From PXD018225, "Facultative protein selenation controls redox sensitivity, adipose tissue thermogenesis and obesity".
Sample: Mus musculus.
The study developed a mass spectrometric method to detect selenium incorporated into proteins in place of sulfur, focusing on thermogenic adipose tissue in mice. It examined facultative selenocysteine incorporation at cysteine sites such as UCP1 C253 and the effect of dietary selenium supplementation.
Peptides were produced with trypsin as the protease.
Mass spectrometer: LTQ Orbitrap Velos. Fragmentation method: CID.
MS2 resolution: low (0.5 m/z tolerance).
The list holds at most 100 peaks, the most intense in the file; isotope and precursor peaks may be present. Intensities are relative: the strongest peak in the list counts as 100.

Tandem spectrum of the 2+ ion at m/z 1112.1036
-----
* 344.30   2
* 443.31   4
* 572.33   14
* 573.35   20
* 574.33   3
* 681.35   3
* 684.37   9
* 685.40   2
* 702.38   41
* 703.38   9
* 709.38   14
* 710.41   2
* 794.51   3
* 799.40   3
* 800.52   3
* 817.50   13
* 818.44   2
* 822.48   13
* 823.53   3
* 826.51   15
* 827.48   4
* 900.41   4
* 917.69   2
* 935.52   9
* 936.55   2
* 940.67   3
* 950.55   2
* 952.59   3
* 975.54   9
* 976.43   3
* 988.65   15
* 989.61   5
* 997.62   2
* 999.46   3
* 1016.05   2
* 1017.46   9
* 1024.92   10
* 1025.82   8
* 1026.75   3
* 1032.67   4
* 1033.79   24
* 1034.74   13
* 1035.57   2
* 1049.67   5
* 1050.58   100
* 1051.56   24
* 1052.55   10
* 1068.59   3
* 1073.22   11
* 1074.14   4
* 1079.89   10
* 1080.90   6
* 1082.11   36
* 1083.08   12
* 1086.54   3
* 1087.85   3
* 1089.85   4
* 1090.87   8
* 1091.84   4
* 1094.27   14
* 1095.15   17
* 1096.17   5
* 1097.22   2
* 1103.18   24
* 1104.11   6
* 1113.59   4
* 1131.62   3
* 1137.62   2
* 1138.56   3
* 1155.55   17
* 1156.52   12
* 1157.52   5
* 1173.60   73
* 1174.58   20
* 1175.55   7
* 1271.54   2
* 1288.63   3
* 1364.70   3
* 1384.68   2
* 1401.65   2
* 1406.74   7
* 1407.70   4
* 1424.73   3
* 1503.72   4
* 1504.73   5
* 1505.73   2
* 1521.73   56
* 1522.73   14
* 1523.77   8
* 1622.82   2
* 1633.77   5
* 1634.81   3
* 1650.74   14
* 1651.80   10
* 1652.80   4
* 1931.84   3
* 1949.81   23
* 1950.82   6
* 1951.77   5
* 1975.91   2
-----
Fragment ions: 573.35 -> y5 | 702.38 -> y6 | 817.50 -> y7 | 1086.54 -> y9 | 1173.60 -> y10 | 1288.63 -> y11 | 1401.65 -> y12 | 826.51 -> y14^2+ | 940.67 -> y16^2+ | 344.30 -> b1 | 443.31 -> b2 | 572.33 -> b3 | 709.38 -> b4 | 822.48 -> b5 | 935.52 -> b6 | 1050.58 -> b7 | 1137.62 -> b8 | 1406.74 -> b10 | 1521.73 -> b11 | 1650.74 -> b12 | 975.54 -> b15^2+ | 684.37 -> y6-H2O | 799.40 -> y7-H2O | 1068.59 -> y9-H2O | 1155.55 -> y10-H2O | 1271.54 -> y11-NH3 | 1384.68 -> y12-NH3 | 1032.67 -> b7-H2O | 1503.72 -> b11-H2O | 1504.73 -> b11-NH3 | 681.35 -> a4 | 794.51 -> a5 | 1622.82 -> a12 | 1103.18 -> prec-H2O^2+ | 574.33 -> y5 isotope | 703.38 -> y6 isotope | 710.41 -> b4 isotope | 818.44 -> y7 isotope | 823.53 -> b5 isotope | 936.55 -> b6 isotope | 1051.56 -> b7 isotope | 1156.52 -> y10-H2O isotope | 1174.58 -> y10 isotope | 1407.70 -> b10 isotope | 1505.73 -> b11-NH3 isotope | 1522.73 -> b11 isotope
Candidate sequences: {"[TMT6plex]-NVEHIIDSLRDEGIEVR": "99%"}
Modified residues: a TMT 6/10/11-plex tag on the N-terminus | Molecular formula: C92[13C]4H160N27[15N]O32 | Calculated monoisotopic mass: 2222.1858 Da | Mass error: +3.1 ppm | Matched intensity: 62% | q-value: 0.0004 | From protein: NAD kinase 2, mitochondrial (Nadk2, Q8C5H8) | Residues: 109-125 | Precursor neutral mass: 2222.193 Da | Order taken from the database: L9-R10, G13-E15, V16-R17